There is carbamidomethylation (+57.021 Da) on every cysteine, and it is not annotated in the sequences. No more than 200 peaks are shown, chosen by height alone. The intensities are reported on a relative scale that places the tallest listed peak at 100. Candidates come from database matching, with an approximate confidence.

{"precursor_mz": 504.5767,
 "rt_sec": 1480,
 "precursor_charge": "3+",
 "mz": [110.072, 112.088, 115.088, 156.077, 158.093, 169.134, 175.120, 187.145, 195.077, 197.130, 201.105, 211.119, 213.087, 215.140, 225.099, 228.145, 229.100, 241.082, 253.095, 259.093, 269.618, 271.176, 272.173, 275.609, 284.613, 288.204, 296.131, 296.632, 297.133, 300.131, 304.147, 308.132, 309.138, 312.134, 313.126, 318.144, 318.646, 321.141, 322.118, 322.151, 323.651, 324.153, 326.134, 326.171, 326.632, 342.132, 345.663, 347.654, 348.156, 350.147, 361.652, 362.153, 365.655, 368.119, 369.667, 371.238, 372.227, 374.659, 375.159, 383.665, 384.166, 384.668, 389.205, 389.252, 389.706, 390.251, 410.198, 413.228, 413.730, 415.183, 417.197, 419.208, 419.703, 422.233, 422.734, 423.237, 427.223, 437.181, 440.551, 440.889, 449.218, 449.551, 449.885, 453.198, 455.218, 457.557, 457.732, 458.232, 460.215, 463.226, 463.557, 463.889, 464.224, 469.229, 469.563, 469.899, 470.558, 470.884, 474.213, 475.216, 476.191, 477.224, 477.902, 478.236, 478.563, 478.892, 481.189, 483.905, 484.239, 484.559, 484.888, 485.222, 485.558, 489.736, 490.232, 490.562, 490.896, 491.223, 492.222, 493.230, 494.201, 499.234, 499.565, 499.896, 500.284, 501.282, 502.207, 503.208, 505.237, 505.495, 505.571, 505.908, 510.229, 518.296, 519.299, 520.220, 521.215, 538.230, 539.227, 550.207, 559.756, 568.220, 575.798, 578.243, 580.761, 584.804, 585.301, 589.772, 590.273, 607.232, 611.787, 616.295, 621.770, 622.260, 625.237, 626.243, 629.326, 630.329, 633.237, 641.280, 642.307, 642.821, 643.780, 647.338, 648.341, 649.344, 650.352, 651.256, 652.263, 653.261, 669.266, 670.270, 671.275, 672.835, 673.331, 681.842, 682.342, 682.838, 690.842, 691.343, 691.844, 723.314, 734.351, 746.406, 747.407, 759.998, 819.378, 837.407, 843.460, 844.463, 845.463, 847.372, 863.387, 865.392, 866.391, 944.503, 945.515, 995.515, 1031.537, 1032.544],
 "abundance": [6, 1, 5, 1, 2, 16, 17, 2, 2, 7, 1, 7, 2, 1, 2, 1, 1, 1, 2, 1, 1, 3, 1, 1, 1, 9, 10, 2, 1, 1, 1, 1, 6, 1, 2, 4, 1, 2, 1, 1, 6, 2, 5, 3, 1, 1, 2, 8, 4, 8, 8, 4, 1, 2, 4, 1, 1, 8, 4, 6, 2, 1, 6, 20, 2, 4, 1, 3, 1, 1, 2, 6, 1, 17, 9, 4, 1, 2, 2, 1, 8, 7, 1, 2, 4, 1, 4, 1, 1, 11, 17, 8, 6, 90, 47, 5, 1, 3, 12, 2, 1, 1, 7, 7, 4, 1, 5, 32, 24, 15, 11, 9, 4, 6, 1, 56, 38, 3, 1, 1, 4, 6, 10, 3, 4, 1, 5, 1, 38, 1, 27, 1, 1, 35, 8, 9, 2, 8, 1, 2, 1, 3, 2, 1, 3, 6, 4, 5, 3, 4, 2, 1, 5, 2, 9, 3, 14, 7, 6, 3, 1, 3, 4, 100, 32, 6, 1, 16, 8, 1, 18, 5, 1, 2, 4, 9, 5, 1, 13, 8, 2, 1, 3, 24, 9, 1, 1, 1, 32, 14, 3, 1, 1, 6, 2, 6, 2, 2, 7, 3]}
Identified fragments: y(1) (175.120) | y(2) (288.204) | y(3) (389.252) | y(4) (518.296) | y(5) (647.338) | y(6) (746.406) | y(7) (843.460) | y(7)^2 (422.233) | y(8) (944.503) | y(9) (1031.537) | y(10)^2 (584.804) | y(12)^2 (690.842) | b(2) (229.100) | b(4) (481.189) | b(5) (568.220) | b(5)^2 (284.613) | b(6) (669.266) | b(7)^2 (383.665) | b(8) (865.392) | y(1)-17 (158.093) | y(2)-17 (271.176) | y(3)-18 (371.238) | y(3)-17 (372.227) | y(4)-18 (500.284) | y(5)-18 (629.326) | y(7)-18^2 (413.228) | y(10)-18^2 (575.798) | y(12)-18^2 (681.842) | b(5)-18 (550.207) | b(5)-18^2 (275.609) | b(6)-18 (651.256) | b(6)-18^2 (326.134) | b(7)-18^2 (374.659) | b(8)-18 (847.372) | a(2) (201.105) | internal PV-28 (169.134) | internal TL-28 (187.145) | internal PV (197.130) | internal PD (213.087) | internal TL (215.140) | internal HS (225.099) | internal EE-18 (241.082) | internal DH (253.095) | internal EE (259.093) | internal PVE (326.171) | internal PDH (350.147) | internal TPVE (427.223) | internal PDHS (437.181) | internal PVEE (455.218) | internal PDHST (538.230) | imm(H) (110.072) | imm(R-17) (112.088) | b(7)-18^2 iso1 (375.159) | b(7)^2 iso1 (384.166) | b(7)^2 iso2 (384.668) | y(3) iso1 (390.251) | y(7)-18^2 iso1 (413.730) | y(7)^2 iso1 (422.734) | y(7)^2 iso2 (423.237) | y(4)-18 iso1 (501.282) | y(4) iso1 (519.299) | y(10)^2 iso1 (585.301) | y(5)-18 iso1 (630.329) | y(5) iso1 (648.341) | y(5) iso2 (649.344) | y(5) iso3 (650.352) | b(6)-18 iso1 (652.263) | b(6)-18 iso2 (653.261) | b(6) iso1 (670.270) | b(6) iso2 (671.275) | y(12)-18^2 iso1 (682.342) | y(12)-18^2 iso2 (682.838) | y(12)^2 iso1 (691.343) | y(12)^2 iso2 (691.844) | y(6) iso1 (747.407) | y(7) iso1 (844.463) | y(7) iso2 (845.463) | b(8) iso1 (866.391) | y(9) iso1 (1032.544)
Candidates:
  MPDHSTPVEETLR 0.99
PTMs: none | Chemical formula: C63H102N18O23S | Calculated mass: 1510.7086 Da | Precursor error: -0.2 ppm | Matched intensity: 45% | Bond coverage: 12 of 12 | Observed mass: 1510.708 Da | Order not fixed by the main ion series: none

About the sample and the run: Taxon: Homo sapiens. Fragmentation technique: HCD.